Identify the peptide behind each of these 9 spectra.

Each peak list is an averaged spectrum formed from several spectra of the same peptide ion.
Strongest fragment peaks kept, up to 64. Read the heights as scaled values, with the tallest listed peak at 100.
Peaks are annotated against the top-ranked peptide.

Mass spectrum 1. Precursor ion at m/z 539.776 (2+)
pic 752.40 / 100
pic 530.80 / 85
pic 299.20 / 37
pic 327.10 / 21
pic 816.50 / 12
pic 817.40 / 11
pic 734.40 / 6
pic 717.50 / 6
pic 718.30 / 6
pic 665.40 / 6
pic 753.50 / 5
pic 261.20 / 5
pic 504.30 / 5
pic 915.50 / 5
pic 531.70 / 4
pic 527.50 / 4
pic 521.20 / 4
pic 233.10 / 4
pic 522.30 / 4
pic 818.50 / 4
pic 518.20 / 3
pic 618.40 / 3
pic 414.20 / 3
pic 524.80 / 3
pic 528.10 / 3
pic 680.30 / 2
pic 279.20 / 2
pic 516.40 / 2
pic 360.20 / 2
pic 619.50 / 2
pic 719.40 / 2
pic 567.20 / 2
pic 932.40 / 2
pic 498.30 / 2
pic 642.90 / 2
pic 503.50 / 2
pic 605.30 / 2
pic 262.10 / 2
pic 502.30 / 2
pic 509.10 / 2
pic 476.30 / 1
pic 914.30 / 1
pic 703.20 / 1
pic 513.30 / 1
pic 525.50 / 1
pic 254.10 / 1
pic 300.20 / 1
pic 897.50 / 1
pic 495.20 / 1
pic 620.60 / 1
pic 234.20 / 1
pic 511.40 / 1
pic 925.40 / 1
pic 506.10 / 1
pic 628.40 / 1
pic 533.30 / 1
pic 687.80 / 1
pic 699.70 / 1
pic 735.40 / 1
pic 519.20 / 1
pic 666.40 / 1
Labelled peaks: 665.40 y5, 752.40 y6 +S, 915.50 y7 +Y, 327.10 b2 +YY, 414.20 b3 +S, 734.40 y6-H2O, 299.20 a2, 530.80 parent-H2O 2+, 666.40 y5 M+1, 753.50 y6 M+1
Leading candidate: YYSYELLK (firm, 99%)
Chemical formula: C53H75N9O15
Cleavages seen: 3 of 7
Order not shown by the fragments: Y4-K8

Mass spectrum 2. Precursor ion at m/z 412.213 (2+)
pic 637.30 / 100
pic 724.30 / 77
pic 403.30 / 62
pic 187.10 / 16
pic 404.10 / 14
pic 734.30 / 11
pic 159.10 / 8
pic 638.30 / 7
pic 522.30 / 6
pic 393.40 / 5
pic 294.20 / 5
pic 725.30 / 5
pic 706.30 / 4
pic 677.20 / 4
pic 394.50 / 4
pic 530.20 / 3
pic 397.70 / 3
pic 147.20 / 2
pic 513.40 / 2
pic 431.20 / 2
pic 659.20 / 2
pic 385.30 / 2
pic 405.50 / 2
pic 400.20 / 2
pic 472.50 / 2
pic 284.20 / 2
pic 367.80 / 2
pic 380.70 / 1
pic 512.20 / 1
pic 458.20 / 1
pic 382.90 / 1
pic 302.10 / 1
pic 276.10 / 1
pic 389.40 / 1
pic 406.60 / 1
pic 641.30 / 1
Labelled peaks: 147.20 y1 +K, 294.20 y2 +F, 393.40 y3 +V, 522.30 y4 +E, 637.30 y5 +D, 724.30 y6 +S, 187.10 b2 +VS, 431.20 b4 +DE, 530.20 b5 +V, 677.20 b6 +F, 706.30 y6-H2O, 159.10 a2, 403.30 parent-H2O 2+, 638.30 y5 M+1, 725.30 y6 M+1
Leading candidate: VSDEVFK (firm, 99%)
Chemical formula: C37H58N8O13
Cleavages seen: 6 of 6
Order not shown by the fragments: none

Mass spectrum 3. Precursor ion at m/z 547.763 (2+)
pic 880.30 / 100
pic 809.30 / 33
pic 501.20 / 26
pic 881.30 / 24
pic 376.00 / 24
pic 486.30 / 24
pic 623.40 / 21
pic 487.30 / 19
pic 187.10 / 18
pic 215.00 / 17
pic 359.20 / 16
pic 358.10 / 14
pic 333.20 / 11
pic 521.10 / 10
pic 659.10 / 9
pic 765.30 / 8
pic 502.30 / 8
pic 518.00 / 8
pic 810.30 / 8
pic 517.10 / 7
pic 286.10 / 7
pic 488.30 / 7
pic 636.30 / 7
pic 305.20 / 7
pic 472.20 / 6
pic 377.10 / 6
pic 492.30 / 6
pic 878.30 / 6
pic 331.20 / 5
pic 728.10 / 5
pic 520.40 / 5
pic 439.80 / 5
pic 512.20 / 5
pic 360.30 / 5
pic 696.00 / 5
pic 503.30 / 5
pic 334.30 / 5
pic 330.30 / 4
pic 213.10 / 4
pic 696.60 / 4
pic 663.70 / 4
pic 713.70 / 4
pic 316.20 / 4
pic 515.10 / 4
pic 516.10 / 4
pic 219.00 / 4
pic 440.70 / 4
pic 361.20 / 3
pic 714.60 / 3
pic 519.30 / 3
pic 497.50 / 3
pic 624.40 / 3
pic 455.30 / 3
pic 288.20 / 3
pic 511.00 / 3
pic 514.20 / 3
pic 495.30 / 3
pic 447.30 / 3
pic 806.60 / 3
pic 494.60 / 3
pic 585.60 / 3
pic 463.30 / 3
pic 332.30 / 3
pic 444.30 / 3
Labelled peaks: 377.10 y3 +TEK, 623.40 y5 +MD, 809.30 y6 +W, 880.30 y7 +A, 215.00 b2 +TL, 286.10 b3 +A, 472.20 b4 +W, 359.20 y3-H2O, 187.10 a2, 360.30 y3-H2O M+1, 624.40 y5 M+1, 810.30 y6 M+1, 881.30 y7 M+1
Leading candidate: TLAWMDTEK (firm, 99%)
Chemical formula: C48H75N11O16S
Cleavages seen: 4 of 8
Order not shown by the fragments: T1-L2, M5-D6, T7-K9

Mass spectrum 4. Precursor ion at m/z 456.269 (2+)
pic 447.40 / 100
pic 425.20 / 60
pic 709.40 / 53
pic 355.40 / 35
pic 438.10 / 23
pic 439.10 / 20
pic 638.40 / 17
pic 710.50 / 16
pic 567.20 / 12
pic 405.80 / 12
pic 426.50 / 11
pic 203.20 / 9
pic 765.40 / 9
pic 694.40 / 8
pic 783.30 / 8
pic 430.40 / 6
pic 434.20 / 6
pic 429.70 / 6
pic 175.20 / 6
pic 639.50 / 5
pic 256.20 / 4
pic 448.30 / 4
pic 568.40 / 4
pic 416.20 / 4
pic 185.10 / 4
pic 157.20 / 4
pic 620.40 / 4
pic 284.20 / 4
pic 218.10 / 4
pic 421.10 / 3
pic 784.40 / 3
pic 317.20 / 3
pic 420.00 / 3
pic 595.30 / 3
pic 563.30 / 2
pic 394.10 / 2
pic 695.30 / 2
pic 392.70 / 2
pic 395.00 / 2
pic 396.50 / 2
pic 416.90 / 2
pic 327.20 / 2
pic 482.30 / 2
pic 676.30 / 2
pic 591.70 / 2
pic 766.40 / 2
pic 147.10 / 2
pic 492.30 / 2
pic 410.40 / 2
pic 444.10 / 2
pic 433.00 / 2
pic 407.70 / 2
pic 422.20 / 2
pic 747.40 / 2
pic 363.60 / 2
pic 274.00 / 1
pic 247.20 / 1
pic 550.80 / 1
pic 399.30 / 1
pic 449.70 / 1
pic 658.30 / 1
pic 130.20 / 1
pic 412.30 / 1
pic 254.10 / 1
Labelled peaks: 218.10 y2 +AK, 317.20 y3 +V, 430.40 y4 +L, 284.20 y5 2+ +H, 638.40 y6 +A, 709.40 y7 +A, 355.40 y7 2+, 405.80 y8 2+ +T, 203.20 b2 +TT, 595.30 b6, 694.40 b7 +V, 765.40 b8 +A, 620.40 y6-H2O, 185.10 b2-H2O, 256.20 b3-H2O, 327.20 b4-H2O, 175.20 a2, 447.40 parent-H2O 2+, 639.50 y6 M+1, 695.30 b7 M+1, 710.50 y7 M+1, 766.40 b8 M+1
Leading candidate: TTAAHLVAK (firm, 99%)
Chemical formula: C40H70N12O12
Cleavages seen: 8 of 8
Order not shown by the fragments: none

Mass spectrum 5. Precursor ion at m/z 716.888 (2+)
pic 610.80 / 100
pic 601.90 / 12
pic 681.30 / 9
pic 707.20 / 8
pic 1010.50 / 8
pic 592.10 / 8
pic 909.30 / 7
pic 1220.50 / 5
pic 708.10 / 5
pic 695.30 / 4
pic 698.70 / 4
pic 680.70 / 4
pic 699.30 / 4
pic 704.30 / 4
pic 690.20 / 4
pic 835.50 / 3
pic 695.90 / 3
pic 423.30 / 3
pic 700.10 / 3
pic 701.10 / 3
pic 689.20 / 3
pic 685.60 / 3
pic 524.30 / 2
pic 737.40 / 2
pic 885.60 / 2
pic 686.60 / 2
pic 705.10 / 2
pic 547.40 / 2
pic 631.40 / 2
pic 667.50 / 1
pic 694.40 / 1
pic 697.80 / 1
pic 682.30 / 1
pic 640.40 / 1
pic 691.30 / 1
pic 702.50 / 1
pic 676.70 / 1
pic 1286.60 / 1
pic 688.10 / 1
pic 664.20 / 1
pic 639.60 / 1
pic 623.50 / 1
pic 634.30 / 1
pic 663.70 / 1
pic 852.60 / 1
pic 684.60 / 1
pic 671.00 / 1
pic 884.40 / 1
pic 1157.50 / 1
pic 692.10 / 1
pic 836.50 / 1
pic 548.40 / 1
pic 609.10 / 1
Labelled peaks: 737.40 y6, 909.30 y8 +GD, 1220.50 y11 +PLT, 610.80 y11 2+, 524.30 b5, 601.90 y11-H2O 2+
Leading candidate: VLPLTGDNSIFEK (firm, 99%)
Chemical formula: C65H105N15O21
Cleavages seen: 3 of 12
Order not shown by the fragments: V1-L2, P3-T5, G6-D7, N8-K13

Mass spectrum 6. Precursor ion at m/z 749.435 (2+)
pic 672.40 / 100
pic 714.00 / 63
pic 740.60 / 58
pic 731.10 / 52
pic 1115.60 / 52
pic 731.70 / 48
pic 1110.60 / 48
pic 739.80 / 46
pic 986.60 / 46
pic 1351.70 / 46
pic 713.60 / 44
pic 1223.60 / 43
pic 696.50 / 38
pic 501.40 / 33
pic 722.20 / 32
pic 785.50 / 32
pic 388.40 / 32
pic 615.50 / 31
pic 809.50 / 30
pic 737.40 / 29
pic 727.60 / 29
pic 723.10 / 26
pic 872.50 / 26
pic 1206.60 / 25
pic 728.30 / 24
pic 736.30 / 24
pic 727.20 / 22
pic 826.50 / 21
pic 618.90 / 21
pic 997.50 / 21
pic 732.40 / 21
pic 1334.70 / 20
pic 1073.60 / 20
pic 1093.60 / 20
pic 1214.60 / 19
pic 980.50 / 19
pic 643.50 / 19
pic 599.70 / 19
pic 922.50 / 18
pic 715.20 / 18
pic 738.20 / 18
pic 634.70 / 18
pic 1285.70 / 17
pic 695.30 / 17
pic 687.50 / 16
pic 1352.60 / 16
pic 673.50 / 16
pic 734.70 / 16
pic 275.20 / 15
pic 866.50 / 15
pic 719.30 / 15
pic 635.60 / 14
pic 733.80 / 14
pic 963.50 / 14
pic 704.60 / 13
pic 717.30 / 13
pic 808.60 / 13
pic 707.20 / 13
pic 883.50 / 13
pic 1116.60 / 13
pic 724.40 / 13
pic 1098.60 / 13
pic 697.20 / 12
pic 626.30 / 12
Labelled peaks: 275.20 y2 +QK, 388.40 y3 +I, 501.40 y4 +L, 615.50 y5 +N, 672.40 y6 +G, 785.50 y7 +L, 872.50 y8 +S, 986.60 y9 +N, 1115.60 y10 +E, 1214.60 y11 +V, 1285.70 y12 +A, 643.50 y12 2+, 626.30 b6, 826.50 b8 +SL, 883.50 b9 +G, 997.50 b10 +N, 1110.60 b11 +L, 1223.60 b12 +I, 1351.70 b13 +Q, 1098.60 y10-NH3, 695.30 b7-H2O, 866.50 b9-NH3, 980.50 b10-NH3, 1093.60 b11-NH3, 1206.60 b12-NH3, 1334.70 b13-NH3, 740.60 parent-H2O 2+, 673.50 y6 M+1, 1116.60 y10 M+1, 1352.60 b13 M+1
Leading candidate: VLAVENSLGNLIQK (firm, 99%)
Chemical formula: C66H116N18O21
Cleavages seen: 12 of 13
Order not shown by the fragments: V1-L2

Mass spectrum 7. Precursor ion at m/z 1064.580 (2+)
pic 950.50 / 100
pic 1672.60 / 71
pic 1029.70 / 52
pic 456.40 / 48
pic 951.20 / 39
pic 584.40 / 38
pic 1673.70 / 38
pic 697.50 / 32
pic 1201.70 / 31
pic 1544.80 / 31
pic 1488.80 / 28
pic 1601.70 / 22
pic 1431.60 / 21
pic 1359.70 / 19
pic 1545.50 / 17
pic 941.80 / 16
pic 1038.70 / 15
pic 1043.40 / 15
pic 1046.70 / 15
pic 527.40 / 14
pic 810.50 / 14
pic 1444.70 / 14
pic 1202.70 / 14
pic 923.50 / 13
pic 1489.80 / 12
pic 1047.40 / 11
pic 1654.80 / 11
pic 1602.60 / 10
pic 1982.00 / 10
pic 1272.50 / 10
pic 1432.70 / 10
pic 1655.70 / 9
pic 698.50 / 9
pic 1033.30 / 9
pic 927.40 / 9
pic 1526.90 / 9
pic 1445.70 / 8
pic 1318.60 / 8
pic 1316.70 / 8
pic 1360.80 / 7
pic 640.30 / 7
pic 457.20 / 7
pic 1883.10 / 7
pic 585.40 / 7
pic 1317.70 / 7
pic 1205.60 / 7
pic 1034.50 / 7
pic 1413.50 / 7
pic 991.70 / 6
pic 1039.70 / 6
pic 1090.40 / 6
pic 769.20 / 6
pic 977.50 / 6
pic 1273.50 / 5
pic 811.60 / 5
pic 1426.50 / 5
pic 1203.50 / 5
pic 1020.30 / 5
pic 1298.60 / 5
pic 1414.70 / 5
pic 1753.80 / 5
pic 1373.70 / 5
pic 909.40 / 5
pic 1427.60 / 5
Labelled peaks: 456.40 y4, 527.40 y5 +A, 584.40 y6 +G, 697.50 y7 +L, 810.50 y8 +L, 923.50 y9 +L, 1038.70 y10 +D, 1201.70 y11 +Y, 1272.50 y12 +A, 1359.70 y13 +S, 1488.80 y14 +E, 950.50 y18 2+, 640.30 b6, 769.20 b7 +E, 927.40 b9 +SA, 1090.40 b10 +Y, 1205.60 b11 +D, 1318.60 b12 +L, 1431.60 b13 +L, 1544.80 b14 +L, 1672.60 b16 +GA, 1982.00 b19 +PIV, 909.40 b9-H2O, 1413.50 b13-H2O, 1526.90 b14-H2O, 1654.80 b16-H2O, 1601.70 b15 or y15, 457.20 y4 M+1, 585.40 y6 M+1, 698.50 y7 M+1, 811.60 y8 M+1, 1039.70 y10 M+1, 1202.70 y11 M+1, 1273.50 y12 M+1, 1360.80 y13 M+1, 1432.70 b13 M+1, 1489.80 y14 M+1, 1655.70 b16-H2O M+1, 1673.70 b16 M+1
Leading candidate: VEPNSIESAYDLLLGAPIVK (firm, 99%)
Chemical formula: C97H158N22O31
Cleavages seen: 13 of 19
Order not shown by the fragments: V1-E2, P3-I6, P17-V19

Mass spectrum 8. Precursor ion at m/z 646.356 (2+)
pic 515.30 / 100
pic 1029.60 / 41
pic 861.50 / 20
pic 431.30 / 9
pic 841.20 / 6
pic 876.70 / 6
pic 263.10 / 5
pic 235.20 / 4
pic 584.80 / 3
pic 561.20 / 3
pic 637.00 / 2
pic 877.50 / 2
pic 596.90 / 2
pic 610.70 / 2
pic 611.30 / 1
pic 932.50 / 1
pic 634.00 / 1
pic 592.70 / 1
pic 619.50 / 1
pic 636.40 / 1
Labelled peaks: 861.50 y7, 932.50 y8 +A, 1029.60 y9 +P, 515.30 y9 2+, 263.10 b2 +VY, 431.30 b4 +PA, 235.20 a2
Leading candidate: VYPAPLAELYR (firm, 99%)
Chemical formula: C62H94N14O16
Cleavages seen: 3 of 10
Order not shown by the fragments: V1-Y2, P5-R11

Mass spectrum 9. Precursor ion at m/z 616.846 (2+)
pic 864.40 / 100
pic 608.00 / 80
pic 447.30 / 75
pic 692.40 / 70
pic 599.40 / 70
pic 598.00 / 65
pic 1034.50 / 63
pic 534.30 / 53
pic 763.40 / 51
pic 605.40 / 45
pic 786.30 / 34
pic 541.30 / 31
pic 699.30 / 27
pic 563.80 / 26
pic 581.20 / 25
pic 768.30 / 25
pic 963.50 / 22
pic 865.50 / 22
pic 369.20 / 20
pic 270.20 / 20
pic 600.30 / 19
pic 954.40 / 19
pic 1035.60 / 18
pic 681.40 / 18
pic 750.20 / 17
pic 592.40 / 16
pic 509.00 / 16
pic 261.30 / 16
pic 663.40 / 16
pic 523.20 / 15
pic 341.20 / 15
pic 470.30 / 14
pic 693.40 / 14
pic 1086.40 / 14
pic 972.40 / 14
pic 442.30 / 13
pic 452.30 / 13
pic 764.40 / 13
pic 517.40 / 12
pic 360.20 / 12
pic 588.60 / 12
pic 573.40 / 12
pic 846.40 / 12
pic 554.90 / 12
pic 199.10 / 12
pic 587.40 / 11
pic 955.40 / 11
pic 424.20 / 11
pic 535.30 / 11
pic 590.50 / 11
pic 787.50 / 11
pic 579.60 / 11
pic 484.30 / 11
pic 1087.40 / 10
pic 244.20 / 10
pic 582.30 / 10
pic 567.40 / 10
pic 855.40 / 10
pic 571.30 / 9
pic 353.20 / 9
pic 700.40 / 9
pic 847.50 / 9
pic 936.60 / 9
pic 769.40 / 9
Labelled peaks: 360.20 y3 +VNK, 447.30 y4 +S, 534.30 y5 +S, 605.40 y6 +A, 692.40 y7 +S, 763.40 y8 +A, 864.40 y9 +T, 963.50 y10 +V, 1034.50 y11 +A, 567.40 y12 2+ +V, 199.10 b2 +VV, 270.20 b3 +A, 369.20 b4 +V, 470.30 b5 +T, 541.30 b6 +A, 699.30 b8 +SA, 786.30 b9 +S, 846.40 y9-H2O, 452.30 b5-H2O, 681.40 b8-H2O, 855.40 b10-H2O, 341.20 a4, 442.30 a5, 608.00 parent-H2O 2+, 535.30 y5 M+1, 693.40 y7 M+1, 700.40 b8 M+1, 764.40 y8 M+1, 865.50 y9 M+1, 1035.60 y11 M+1
Leading candidate: VVAVTASASSVNK (firm, 99%)
Chemical formula: C52H93N15O19
Cleavages seen: 10 of 12
Order not shown by the fragments: V11-K13

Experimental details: Source organism: Schizosaccharomyces pombe. Frag. method: CID. MS2 resolution: low (0.5 m/z tolerance).